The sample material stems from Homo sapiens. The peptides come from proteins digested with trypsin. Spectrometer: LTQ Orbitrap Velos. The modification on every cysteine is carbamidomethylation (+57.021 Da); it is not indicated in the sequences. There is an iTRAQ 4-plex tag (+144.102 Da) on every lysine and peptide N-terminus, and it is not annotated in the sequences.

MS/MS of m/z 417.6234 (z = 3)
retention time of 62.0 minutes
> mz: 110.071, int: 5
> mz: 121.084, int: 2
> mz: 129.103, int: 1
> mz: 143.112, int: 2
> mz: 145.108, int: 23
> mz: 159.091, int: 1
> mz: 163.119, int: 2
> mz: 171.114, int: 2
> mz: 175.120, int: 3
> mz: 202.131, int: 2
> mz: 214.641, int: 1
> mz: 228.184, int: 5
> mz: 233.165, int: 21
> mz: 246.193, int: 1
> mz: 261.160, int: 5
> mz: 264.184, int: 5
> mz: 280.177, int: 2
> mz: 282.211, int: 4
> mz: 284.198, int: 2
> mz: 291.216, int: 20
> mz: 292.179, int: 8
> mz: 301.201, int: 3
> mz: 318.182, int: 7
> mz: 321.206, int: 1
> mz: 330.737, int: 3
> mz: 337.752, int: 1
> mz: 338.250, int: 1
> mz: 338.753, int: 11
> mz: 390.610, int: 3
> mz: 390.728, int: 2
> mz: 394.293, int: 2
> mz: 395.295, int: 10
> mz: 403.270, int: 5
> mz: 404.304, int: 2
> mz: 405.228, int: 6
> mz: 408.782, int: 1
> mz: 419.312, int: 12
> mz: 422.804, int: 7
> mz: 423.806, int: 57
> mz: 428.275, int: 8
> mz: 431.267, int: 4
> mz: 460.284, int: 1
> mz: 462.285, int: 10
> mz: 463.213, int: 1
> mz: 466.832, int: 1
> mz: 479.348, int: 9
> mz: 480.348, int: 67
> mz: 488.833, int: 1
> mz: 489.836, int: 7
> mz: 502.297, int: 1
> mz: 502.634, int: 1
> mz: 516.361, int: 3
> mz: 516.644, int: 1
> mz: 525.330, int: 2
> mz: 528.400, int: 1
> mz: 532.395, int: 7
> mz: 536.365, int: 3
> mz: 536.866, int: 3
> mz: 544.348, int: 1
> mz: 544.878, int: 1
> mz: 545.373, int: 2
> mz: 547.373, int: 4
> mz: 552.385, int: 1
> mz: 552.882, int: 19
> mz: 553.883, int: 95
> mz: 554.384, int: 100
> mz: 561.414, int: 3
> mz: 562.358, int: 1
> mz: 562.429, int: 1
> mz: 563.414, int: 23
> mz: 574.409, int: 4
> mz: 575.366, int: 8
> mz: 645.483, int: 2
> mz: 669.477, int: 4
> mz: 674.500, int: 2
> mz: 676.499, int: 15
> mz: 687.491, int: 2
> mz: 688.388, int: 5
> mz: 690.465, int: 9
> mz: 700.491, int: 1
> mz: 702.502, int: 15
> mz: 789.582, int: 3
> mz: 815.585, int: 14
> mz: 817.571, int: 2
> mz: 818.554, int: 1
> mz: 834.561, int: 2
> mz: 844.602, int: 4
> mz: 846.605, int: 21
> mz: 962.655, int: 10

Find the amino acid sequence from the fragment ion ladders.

Given a precursor m/z of 417.6234 and a charge of 3+, the neutral mass equals 1249.848 Da.

The y-ion series, read from the C-terminus, with a start of 19.018 (water plus a proton):
y1 291.216: +272.198 = K(+144.10)
y2 563.414: +272.198 = K(+144.10)
y3 676.499: +113.085 = L/I
y4 789.582: +113.083 = L/I
y5 846.605: +57.023 = G
The last y ion falls 404.25 short of MH+, which corresponds to possibly F + L/I, after taking off the terminal +144.10 (order not shown)

b series, N-terminal residue first, counted from a proton (1.007):
b1 292.179: +291.172 = F with the terminal +144.10
b3 462.285: +170.106 = possibly A + V, or G + L/I (order not shown)
b4 575.366: +113.081 = L/I
What remains between the final b ion and the whole peptide (MH+, less water)? 657.48 = a stretch that the mass alone does not identify

From b 292.179, y 846.605 and the neutral mass: 113.08 = L/I

The assignment is FLGLIKK, and calculation gives its mass as 1249.849 Da. Caveat: nothing in these steps tells L from I.

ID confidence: highly likely, 90%
Alternative assignments: FLGLLKK (less likely, 5%)
Peak labels (first sequence): 291.216 y(1), 563.414 y(2), 282.211 y(2)²⁺, 676.499 y(3), 338.753 y(3)²⁺, 789.582 y(4), 395.295 y(4)²⁺, 846.605 y(5), 423.806 y(5)²⁺, 480.348 y(6)²⁺, 292.179 b(1), 462.285 b(3), 575.366 b(4), 264.184 a(1), 547.373 a(4), 284.198 internal LGL